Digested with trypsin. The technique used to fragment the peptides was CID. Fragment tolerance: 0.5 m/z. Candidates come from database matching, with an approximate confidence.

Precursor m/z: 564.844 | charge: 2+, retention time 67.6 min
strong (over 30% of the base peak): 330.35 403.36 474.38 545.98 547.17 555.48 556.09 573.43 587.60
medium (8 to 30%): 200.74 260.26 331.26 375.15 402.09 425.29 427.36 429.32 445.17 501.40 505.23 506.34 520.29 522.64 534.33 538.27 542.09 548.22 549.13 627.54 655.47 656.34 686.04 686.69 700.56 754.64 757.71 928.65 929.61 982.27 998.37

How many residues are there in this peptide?
The peptide is 10 residues long.

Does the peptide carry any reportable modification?
None to report.

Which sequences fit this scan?
#1 VTDLLLVDIK 0.90

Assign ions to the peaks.
260.26 is y(2)+, 429.32 is b(4)+, 474.38 is y(4)+, 556.09 is precursor-H2O++, 587.60 is y(5)+, 655.47 is b(6)+, 700.56 is y(6)+, 754.64 is b(7)+, 928.65 is y(8)+